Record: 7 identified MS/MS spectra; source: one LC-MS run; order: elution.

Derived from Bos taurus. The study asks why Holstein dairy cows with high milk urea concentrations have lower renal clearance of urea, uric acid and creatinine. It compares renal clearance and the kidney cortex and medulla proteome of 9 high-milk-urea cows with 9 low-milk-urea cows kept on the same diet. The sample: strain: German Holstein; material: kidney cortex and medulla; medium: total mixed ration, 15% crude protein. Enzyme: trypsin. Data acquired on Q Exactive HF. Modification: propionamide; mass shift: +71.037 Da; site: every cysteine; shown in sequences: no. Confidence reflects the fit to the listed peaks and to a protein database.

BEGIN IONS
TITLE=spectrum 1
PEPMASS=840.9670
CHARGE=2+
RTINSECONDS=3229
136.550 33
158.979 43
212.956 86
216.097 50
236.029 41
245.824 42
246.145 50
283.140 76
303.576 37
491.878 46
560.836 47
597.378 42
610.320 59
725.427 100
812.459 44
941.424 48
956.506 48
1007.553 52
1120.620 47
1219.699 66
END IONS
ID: KQVLQQPGQLVDTNL
How sure: 0.90
Close rivals: none close
Molecular formula: C73H125N21O24; Observed mass: 1679.919 Da; Stretches of unproven order: K1-Q5, P7-Q9, D12-T13, N14-L15
Assignments:
* 246.15 = y2
* 283.14 = internal QPG
* 560.84 = b10^2
* 597.38 = b5
* 610.32 = internal PGQLVD
* 725.43 = b6
* 956.51 = y9
* 1007.55 = b9
* 1219.70 = b11

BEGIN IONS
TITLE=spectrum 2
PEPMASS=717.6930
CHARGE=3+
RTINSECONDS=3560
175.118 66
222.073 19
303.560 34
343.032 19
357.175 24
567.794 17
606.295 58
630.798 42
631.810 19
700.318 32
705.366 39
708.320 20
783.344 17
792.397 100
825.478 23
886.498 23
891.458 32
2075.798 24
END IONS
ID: KLQDIINCNM(+15.99)VSVAQMTR
How sure: 0.90
Close rivals: none close
Molecular formula: C88H155N27O29S3; Observed mass: 2150.057 Da; Stretches of unproven order: K1-N7, C8-M10, A14-T17
Assignments:
* 175.12 = y1
* 357.18 = internal LQD
* 606.30 = y5
* 630.80 = b10^2
* 705.37 = y6
* 792.40 = y7
* 825.48 = b7
* 891.46 = y8

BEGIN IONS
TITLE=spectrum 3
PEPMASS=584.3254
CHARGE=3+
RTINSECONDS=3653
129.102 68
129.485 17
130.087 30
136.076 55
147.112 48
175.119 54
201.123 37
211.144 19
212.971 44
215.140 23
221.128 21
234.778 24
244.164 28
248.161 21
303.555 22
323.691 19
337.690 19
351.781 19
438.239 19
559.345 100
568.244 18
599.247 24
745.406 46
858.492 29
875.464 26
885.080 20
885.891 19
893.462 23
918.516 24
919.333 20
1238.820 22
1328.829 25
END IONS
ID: LPLPQNETLADPTLTK
How sure: 0.90
Close rivals: none close
Molecular formula: C78H131N19O26; Observed mass: 1749.954 Da; Stretches of unproven order: L1-P2, L3-T8, P12-L14
Assignments:
* 129.10 = y1-H2O
* 130.09 = y1-NH3
* 147.11 = y1
* 211.14 = b2
* 248.16 = y2
* 337.69 = y6^2
* 559.35 = y5
* 745.41 = y7
* 858.49 = y8
* 875.46 = b8-H2O
* 893.46 = b8

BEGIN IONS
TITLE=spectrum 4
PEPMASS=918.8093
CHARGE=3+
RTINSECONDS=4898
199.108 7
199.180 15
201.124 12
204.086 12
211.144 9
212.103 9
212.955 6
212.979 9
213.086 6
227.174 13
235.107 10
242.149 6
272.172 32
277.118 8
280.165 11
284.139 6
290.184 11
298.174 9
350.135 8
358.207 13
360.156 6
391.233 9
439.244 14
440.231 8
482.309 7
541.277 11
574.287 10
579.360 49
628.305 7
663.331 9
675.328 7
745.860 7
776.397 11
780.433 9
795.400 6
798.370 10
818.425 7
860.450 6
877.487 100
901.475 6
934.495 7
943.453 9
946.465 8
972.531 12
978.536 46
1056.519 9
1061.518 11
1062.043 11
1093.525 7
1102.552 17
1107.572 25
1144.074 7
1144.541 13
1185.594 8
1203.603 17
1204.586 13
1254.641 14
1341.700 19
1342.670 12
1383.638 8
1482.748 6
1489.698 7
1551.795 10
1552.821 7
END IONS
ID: LLYGESPWGVTPISFETPSNPPIPR
How sure: 0.99
Close rivals: none close
Molecular formula: C129H192N30O37; Observed mass: 2753.406 Da; Stretches of unproven order: Y3-S6, P7-W8, G9-V10, P12-S14, S19-N20, P22-I23, P24-R25
Assignments:
* 199.11 = internal TP
* 199.18 = a2
* 201.12 = internal VT
* 211.14 = internal PI
* 212.10 = internal NP
* 227.17 = b2
* 235.11 = internal SF
* 272.17 = y2
* 277.12 = internal FE
* 280.17 = internal VTP-H2O
* 284.14 = internal PW
* 290.18 = y5^2
* 298.17 = internal VTP
* 350.14 = internal YGE
* 439.24 = y8^2
* 440.23 = internal PWGV
* 482.31 = y4
* 541.28 = internal PWGVT
* 574.29 = internal PISFE
* 579.36 = y5
* 663.33 = b6
* 675.33 = internal PISFET
* 776.40 = y14^2
* 780.43 = y7
* 818.43 = y15-NH3^2
* 860.45 = y8-NH3
* 877.49 = y8
* 946.47 = b8
* 978.54 = y9
* 1102.55 = b10
* 1107.57 = y10
* 1185.59 = b11-H2O
* 1203.60 = b11
* 1254.64 = y11
* 1482.75 = b14-H2O
* 1551.80 = y14

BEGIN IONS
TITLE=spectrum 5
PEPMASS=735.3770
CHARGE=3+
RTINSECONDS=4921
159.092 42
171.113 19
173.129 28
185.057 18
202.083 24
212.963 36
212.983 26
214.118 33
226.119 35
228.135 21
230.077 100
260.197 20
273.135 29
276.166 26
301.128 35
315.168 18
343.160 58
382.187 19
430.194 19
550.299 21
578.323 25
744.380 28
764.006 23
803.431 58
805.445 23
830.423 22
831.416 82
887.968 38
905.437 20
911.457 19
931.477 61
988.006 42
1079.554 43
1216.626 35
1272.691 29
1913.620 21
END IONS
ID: NDLSICGTLHSVDQYLNIK
How sure: 0.90
Close rivals: none close
Molecular formula: C95H154N26O32S; Observed mass: 2203.109 Da; Stretches of unproven order: N1-D2, C6-L9, S11-N17, I18-K19
Assignments:
* 202.08 = a2
* 228.14 = internal LN
* 230.08 = b2
* 260.20 = y2
* 315.17 = a3
* 343.16 = b3
* 430.19 = b4
* 831.42 = y14^2
* 887.97 = y15^2
* 931.48 = y16^2
* 988.01 = y17^2
* 1079.55 = y9
* 1216.63 = y10

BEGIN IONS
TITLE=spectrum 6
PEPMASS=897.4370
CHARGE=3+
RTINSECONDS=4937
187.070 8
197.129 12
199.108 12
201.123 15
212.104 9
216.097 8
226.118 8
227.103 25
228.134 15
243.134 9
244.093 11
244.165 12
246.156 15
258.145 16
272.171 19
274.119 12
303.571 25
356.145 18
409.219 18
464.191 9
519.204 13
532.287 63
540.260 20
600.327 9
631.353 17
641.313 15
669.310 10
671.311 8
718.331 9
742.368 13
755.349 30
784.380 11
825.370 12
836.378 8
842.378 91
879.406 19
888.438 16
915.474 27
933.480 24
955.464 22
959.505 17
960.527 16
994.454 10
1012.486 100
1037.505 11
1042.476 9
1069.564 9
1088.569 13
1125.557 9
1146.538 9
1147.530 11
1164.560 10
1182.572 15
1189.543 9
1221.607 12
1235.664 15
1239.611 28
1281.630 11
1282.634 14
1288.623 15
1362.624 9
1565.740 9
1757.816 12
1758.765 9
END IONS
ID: SLGLFGMQVPEEYGGLGLSNTMYAR
How sure: 0.99
Close rivals: none close
Molecular formula: C119H184N30O37S2; Observed mass: 2689.289 Da; Stretches of unproven order: S1-L2, L4-V9, P10-E12, A24-R25
Assignments:
* 197.13 = internal VP
* 199.11 = internal PE-CO
* 201.12 = b2
* 216.10 = internal NT
* 227.10 = internal PE
* 228.13 = internal QV
* 246.16 = y2
* 258.15 = b3
* 356.15 = internal PEE
* 409.22 = y3
* 519.20 = internal PEEY
* 540.26 = y4
* 641.31 = y5
* 755.35 = y6
* 842.38 = y7
* 879.41 = y16^2
* 915.47 = b9-H2O
* 933.48 = b9
* 955.46 = y8
* 1012.49 = y9
* 1221.61 = y12-H2O
* 1239.61 = y12
* 1288.62 = b12
* 1565.74 = b15
* 1757.82 = y16

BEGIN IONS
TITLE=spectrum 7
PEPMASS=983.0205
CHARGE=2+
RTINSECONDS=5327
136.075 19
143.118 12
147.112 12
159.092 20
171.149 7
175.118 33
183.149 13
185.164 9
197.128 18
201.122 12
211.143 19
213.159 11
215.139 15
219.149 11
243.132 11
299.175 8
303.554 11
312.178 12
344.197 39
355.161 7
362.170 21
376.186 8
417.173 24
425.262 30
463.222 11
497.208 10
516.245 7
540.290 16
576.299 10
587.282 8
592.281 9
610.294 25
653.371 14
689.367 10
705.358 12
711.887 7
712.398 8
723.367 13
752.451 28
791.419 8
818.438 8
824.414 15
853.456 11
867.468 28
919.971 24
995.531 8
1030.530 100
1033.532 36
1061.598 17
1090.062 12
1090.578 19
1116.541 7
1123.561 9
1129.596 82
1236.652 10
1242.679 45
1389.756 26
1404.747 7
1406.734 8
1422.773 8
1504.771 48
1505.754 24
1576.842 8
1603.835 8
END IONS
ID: LTFVDFLVYDVLDIHR
How sure: 0.90
Close rivals: none close
Molecular formula: C94H141N21O25; Observed mass: 1964.026 Da; Stretches of unproven order: L1-T2
Assignments:
* 136.08 = imm. Y
* 175.12 = y1
* 185.16 = internal LV-CO
* 197.13 = b2-H2O
* 213.16 = internal LV
* 215.14 = b2
* 312.18 = y2
* 344.20 = b3-H2O
* 362.17 = internal FVD
* 376.19 = internal DFL
* 425.26 = y3
* 540.29 = y4
* 576.30 = b5
* 653.37 = y5
* 705.36 = b6-H2O
* 723.37 = b6
* 752.45 = y6
* 818.44 = b7-H2O
* 867.47 = y7
* 1030.53 = y8
* 1129.60 = y9
* 1242.68 = y10
* 1389.76 = y11
* 1504.77 = y12
* 1603.84 = y13